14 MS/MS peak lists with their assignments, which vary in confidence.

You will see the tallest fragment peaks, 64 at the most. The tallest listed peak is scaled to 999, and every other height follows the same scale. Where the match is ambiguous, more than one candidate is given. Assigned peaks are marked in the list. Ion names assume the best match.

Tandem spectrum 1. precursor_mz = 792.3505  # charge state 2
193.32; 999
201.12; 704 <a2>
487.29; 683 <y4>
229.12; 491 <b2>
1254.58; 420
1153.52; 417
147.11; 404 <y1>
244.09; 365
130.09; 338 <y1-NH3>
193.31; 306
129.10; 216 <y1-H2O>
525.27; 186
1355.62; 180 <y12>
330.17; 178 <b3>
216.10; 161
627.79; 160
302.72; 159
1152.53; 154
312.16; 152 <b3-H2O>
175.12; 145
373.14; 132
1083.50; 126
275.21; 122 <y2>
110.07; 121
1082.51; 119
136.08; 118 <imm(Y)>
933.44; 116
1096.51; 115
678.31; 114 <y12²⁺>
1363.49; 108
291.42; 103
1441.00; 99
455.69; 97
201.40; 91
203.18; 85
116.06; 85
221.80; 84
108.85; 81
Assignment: DLTTGYDDSQ[Deamidated]PDKK (confidence 0.90)
Monoisotopic mass: 1582.6999 Da
Error: -8.5 ppm

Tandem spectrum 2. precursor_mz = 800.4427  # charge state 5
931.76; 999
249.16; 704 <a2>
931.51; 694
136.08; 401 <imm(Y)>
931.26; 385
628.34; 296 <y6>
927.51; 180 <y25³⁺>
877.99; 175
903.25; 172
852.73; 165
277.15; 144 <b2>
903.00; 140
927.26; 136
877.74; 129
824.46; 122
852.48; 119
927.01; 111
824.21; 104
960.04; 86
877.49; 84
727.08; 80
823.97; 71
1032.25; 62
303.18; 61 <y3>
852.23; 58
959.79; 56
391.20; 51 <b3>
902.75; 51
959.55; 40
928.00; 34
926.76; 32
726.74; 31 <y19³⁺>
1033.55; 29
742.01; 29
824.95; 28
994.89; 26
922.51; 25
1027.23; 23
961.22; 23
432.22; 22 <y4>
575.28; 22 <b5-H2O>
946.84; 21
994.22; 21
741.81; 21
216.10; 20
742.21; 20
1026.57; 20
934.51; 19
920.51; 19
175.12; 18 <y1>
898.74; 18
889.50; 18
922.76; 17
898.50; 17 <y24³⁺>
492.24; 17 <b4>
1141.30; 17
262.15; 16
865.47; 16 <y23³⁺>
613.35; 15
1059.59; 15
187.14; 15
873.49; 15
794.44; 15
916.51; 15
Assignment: YINTTLVSRIGSVTISDVLEIHRRVLGYVDPVEAGR (confidence 0.90)
Monoisotopic mass: 3997.1749 Da
Error: +0.6 ppm

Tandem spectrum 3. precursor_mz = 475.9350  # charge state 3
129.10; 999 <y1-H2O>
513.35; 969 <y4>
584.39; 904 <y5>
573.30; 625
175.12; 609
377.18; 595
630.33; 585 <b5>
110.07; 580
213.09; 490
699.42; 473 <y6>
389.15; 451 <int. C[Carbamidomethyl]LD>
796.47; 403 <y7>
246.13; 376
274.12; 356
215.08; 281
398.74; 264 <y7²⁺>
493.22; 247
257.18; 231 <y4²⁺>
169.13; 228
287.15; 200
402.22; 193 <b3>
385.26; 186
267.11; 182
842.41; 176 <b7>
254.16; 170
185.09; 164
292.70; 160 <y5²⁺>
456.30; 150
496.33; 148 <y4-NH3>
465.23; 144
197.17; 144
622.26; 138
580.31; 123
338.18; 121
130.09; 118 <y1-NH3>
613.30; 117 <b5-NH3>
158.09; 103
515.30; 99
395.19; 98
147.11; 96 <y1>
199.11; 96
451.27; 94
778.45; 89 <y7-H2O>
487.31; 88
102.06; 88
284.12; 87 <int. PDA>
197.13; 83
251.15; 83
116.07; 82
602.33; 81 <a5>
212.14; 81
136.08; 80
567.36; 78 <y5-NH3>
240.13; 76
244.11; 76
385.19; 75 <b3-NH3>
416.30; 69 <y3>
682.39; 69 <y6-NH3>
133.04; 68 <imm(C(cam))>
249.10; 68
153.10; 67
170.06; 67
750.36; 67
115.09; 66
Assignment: KIC[Carbamidomethyl]LDPDAPRIK (confidence 0.99)
Monoisotopic mass: 1424.7810 Da
Error: +1.5 ppm

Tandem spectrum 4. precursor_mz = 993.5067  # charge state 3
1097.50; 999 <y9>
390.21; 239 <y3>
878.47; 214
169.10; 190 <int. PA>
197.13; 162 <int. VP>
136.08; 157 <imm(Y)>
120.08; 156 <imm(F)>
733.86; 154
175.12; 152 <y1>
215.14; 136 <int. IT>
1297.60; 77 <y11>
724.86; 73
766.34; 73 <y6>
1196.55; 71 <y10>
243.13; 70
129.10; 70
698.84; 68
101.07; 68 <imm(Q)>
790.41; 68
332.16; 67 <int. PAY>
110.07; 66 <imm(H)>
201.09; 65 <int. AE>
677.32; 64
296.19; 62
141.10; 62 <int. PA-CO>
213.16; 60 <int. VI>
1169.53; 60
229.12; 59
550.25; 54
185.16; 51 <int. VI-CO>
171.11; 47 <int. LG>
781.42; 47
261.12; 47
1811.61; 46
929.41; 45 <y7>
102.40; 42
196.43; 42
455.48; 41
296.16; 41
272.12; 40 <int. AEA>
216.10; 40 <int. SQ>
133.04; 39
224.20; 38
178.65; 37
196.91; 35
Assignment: [Carbamyl]-EIAEAYLGGKVHSAVITVPAYFNDSQR (confidence 0.80) or EIAEAYLGGK[Carbamyl]VHSAVITVPAYFNDSQR (confidence 0.05)
The doubt is over which residue is modified.

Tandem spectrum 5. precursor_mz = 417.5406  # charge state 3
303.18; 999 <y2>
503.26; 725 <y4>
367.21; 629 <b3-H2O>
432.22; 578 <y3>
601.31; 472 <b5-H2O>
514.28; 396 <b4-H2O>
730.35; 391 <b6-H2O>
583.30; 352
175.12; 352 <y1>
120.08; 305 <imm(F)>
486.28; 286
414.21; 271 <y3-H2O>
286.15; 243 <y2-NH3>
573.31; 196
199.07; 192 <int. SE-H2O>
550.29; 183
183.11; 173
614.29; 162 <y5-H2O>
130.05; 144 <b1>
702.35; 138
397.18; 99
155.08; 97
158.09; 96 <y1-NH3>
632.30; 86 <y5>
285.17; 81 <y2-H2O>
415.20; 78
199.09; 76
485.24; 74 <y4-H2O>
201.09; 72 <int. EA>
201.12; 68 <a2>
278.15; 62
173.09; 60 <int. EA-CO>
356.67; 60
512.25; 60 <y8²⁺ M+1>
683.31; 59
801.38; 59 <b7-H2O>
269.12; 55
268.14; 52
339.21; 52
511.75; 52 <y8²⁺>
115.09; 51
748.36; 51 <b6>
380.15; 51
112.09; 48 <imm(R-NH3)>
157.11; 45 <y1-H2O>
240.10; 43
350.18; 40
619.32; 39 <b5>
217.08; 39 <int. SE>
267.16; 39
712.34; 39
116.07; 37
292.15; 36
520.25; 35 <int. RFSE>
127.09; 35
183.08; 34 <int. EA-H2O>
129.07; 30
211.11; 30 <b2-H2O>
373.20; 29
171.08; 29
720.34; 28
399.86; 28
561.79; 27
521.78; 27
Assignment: [Acetyl]-SVRFSEAEQR (confidence 0.99)
Monoisotopic mass: 1249.6051 Da
Error: -4.1 ppm

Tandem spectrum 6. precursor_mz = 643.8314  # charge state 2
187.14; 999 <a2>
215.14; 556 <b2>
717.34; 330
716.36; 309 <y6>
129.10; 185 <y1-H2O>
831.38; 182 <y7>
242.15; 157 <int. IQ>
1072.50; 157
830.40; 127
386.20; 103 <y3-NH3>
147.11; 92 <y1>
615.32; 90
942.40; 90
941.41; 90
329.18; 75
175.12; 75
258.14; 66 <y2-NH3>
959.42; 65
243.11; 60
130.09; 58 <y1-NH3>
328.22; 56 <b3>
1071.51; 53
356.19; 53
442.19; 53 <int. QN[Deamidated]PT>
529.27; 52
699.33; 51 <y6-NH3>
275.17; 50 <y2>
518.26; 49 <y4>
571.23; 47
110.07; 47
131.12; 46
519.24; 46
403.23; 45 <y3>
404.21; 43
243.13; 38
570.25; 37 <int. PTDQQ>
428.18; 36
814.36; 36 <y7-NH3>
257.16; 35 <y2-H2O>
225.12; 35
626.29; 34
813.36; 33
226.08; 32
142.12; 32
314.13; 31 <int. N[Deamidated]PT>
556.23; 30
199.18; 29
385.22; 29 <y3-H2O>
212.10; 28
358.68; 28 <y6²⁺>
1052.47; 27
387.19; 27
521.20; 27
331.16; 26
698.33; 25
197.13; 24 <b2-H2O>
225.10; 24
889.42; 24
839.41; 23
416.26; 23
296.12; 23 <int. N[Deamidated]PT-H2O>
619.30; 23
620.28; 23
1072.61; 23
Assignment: TIIQN[Deamidated]PTDQQK (confidence 0.70) or TIIQ[Deamidated]NPTDQQK (confidence 0.25) or TIIQNPTDQ[Deamidated]QK (confidence 0.05)
The doubt is over which residue is modified.

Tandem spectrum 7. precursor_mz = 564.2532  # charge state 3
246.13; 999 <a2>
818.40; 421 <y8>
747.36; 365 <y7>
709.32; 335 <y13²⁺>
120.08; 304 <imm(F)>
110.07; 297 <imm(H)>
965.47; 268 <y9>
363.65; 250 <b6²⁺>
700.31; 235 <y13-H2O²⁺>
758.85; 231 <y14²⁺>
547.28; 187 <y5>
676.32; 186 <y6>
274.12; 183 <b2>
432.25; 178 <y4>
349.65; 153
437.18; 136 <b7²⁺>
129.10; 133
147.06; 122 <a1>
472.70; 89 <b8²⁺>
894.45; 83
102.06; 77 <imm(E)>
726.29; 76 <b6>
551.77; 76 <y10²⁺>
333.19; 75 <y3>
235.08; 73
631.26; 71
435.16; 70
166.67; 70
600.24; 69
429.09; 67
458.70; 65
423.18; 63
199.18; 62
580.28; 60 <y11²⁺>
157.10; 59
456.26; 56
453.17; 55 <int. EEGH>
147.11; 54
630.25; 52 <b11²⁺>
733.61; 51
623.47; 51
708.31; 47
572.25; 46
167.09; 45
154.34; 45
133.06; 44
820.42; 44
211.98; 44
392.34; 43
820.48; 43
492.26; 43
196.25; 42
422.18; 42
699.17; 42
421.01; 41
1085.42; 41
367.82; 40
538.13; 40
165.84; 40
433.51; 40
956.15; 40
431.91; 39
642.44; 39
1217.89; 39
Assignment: [Carbamyl]-MVEEGHFAAEDVASR (confidence 0.99)
Monoisotopic mass: 1689.7417 Da
Error: -2.3 ppm

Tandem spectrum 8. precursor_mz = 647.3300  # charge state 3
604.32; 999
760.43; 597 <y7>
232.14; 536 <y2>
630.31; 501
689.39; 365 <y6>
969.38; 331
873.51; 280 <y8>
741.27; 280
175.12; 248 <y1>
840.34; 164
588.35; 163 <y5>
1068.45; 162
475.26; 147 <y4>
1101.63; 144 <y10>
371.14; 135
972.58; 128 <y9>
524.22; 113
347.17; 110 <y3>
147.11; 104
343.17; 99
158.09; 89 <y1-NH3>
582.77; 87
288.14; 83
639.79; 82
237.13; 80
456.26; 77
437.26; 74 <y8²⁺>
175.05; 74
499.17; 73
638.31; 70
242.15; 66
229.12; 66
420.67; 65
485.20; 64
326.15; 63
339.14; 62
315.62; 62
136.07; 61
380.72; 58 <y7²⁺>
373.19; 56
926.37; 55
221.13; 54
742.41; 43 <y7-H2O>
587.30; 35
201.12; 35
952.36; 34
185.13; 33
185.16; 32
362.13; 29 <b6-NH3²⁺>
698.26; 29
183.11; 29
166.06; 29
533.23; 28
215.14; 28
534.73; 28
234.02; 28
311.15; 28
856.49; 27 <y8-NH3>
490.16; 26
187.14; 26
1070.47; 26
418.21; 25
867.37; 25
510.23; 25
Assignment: [Acetyl]-GTHC[Carbamidomethyl]NQVEVIATLKDGR (confidence 0.99)
Monoisotopic mass: 1938.9582 Da
Error: +5.2 ppm

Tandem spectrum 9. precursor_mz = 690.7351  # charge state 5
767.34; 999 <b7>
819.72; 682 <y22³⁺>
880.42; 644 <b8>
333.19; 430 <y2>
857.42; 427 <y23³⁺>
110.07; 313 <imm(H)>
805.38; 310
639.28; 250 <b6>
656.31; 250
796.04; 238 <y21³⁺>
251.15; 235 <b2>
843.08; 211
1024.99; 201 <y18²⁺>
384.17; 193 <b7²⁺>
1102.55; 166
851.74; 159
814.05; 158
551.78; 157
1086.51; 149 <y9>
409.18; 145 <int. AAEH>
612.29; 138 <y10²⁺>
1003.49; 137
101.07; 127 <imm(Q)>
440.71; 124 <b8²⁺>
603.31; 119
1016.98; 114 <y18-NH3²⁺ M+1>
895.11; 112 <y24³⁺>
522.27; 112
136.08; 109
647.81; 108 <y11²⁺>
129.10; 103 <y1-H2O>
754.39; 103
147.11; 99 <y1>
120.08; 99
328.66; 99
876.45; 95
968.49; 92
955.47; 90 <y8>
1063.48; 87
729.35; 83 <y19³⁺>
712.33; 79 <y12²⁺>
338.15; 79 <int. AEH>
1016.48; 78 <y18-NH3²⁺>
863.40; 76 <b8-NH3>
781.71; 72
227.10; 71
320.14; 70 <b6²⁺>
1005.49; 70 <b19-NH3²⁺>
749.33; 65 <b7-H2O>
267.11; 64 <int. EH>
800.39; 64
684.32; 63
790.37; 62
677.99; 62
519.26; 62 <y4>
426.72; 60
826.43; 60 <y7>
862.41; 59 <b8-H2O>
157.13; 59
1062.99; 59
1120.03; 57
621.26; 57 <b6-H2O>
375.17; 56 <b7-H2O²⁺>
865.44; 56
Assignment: LHSEGDQLLAAEHPGRN[Deamidated]SIEAHMEAVHADWK (confidence 0.98)
Monoisotopic mass: 3448.6219 Da
Error: +5.0 ppm
Likely co-fragmented peptide: VHEIFQVDPETEQEITR (3+), giving b6 (754.39) | y7 (876.45) | b8 (968.49) | y9 (1102.55)

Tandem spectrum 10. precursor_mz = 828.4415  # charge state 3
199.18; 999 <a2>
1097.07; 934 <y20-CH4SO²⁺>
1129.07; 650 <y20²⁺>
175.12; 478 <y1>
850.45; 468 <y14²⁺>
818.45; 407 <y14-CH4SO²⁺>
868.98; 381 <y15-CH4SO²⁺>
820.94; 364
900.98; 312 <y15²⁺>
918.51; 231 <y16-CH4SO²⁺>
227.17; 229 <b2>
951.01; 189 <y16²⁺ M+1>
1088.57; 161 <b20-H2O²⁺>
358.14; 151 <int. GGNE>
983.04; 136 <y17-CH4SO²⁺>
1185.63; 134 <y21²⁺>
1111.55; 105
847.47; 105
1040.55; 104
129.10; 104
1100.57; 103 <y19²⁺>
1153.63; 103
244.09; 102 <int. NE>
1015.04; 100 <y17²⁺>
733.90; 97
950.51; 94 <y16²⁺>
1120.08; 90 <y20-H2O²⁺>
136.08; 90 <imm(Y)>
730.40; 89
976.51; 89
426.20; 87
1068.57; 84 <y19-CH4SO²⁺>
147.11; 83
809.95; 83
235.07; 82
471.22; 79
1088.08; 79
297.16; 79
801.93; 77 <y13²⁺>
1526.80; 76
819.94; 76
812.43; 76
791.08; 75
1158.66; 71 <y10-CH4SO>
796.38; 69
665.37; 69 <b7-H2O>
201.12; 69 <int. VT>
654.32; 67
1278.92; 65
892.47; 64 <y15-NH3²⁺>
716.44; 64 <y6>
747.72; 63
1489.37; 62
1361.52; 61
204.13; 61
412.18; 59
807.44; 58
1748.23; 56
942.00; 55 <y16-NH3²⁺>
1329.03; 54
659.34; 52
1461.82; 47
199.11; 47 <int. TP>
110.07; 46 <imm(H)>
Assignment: IIGGNEVTPHSRPYM[Oxidation]VLLSLDR (confidence 0.90)
Monoisotopic mass: 2482.3002 Da
Error: +1.0 ppm

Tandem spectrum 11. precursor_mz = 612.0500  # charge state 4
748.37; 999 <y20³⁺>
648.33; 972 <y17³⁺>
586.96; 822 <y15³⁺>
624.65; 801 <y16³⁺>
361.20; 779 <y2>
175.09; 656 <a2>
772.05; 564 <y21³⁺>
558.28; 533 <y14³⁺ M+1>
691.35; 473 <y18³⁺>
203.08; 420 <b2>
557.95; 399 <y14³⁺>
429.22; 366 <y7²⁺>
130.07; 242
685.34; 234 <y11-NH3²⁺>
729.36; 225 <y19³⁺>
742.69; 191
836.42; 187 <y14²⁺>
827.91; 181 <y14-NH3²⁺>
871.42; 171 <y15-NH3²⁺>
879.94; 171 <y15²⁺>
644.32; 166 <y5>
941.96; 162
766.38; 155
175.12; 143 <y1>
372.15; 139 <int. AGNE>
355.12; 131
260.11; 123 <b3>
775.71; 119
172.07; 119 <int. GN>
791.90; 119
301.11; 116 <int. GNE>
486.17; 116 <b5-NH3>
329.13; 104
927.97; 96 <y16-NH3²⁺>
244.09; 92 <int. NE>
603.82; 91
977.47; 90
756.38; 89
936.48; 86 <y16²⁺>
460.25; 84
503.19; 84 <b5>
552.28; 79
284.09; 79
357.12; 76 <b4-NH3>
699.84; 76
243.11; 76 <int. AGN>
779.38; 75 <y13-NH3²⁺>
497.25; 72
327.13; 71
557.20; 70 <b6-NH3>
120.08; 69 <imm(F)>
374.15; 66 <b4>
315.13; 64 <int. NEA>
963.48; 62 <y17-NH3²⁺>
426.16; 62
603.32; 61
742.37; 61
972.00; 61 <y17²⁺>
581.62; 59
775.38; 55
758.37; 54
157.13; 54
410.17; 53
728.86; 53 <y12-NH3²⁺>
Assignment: MAGNEALSPTSPFREGRPGEWR (confidence 0.99)
Monoisotopic mass: 2444.1655 Da
Error: +2.2 ppm

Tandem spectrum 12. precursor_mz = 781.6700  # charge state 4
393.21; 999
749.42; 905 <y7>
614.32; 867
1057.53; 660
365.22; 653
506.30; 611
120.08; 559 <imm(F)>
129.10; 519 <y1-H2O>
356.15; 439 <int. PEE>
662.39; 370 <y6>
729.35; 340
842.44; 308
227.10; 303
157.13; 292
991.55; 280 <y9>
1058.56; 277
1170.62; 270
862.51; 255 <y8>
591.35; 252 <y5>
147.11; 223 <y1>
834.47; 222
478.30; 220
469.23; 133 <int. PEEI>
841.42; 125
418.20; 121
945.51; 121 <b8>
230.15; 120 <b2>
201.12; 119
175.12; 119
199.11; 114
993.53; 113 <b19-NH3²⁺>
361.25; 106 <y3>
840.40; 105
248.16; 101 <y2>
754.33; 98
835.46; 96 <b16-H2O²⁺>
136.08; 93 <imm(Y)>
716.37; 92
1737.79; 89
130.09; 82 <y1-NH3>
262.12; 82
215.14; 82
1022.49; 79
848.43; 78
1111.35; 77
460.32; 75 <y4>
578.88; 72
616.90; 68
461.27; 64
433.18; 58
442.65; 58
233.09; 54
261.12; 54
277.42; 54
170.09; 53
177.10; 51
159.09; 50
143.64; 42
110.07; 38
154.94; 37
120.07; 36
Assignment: TKPYIQVDIGGGQTKTFAPEEISAMVLTK via the M+1 peak (confidence 0.90)
Monoisotopic mass: 3121.6369 Da

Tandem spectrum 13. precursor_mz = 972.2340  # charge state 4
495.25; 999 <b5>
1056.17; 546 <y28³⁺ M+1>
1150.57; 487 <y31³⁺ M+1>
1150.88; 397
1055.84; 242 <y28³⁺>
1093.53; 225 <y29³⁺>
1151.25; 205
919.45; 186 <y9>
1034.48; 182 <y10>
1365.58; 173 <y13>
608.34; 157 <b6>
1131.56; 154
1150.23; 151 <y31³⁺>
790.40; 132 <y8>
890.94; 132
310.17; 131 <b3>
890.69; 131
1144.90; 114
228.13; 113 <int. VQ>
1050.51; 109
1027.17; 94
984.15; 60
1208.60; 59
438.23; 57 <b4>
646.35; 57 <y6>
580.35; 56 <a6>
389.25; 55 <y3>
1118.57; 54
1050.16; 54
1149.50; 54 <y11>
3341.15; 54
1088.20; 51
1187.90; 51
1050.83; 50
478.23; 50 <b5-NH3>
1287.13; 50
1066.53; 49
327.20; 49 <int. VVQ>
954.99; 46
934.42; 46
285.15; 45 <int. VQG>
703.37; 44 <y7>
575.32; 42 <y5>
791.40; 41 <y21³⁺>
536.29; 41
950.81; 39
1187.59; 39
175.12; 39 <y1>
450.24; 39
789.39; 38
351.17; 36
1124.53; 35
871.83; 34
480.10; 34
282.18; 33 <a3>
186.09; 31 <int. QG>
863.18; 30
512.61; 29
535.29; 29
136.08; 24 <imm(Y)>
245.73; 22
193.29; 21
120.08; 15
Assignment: [Gln->pyro-Glu]-QVVQGLLSETYLEAHRIVKMNKSEDDESGAGELTR (confidence 0.90)
Monoisotopic mass: 3884.9214 Da
Error: -3.7 ppm

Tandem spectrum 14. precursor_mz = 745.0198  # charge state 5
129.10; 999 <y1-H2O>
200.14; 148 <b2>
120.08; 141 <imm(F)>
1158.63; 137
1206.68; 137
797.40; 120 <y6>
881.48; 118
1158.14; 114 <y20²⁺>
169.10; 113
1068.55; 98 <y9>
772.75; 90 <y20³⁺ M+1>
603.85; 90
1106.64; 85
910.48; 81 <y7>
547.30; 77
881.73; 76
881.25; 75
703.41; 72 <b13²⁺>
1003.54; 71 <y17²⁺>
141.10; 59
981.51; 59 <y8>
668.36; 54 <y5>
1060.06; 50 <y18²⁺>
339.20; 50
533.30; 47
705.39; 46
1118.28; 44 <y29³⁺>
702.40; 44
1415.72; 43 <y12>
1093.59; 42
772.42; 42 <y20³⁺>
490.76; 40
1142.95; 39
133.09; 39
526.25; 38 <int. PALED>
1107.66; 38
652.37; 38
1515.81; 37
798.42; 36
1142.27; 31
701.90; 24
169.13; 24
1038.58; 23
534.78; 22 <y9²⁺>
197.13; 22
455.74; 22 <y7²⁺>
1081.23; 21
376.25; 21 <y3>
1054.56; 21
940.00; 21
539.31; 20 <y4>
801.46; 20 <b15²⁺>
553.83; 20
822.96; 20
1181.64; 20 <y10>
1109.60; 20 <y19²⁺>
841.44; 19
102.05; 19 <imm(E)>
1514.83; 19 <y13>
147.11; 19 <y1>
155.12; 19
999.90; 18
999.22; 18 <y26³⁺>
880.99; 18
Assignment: AKPALEDLRQGLLPVLESFKVSFLSALEEYTKK via the M+1 peak (confidence 0.90)
Monoisotopic mass: 3719.0549 Da

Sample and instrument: The sample was sourced from Homo sapiens. Proteolysis: trypsin. Tandem mass spectra were obtained by HCD.